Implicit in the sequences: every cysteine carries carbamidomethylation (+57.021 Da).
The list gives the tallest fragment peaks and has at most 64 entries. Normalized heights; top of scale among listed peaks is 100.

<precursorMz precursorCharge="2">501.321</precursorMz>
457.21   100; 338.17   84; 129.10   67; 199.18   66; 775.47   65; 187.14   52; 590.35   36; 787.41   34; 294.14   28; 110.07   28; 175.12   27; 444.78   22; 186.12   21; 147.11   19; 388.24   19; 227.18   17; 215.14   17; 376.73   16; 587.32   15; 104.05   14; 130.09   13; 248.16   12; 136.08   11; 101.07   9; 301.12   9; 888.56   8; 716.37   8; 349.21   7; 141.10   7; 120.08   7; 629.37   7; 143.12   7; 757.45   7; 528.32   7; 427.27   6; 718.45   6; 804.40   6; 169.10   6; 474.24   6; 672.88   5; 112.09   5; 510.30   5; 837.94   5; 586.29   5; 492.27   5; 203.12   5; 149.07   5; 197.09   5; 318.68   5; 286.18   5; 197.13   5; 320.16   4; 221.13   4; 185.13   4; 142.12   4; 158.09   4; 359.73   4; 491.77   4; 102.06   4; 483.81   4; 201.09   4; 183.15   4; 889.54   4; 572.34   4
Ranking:
#1 KAVIQLTTK - 0.80
Observed mass: 1000.627 Da
Peak annotations:
129.10  y1-H2O
590.35  y5
147.11  y1
130.09  y1-NH3
248.16  y2
101.07  immonium Q
349.21  y3
572.34  y5-H2O

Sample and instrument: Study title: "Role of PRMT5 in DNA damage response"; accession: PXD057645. The sample derives from Homo sapiens. The study examines PRMT5, a symmetric arginine dimethyltransferase, and its interacting nuclear and mitochondrial proteins in human cells, and evaluates arginine methylation of these partners. Protein cleavage by trypsin. Data were collected with HCD fragmentation on Orbitrap Exploris 240.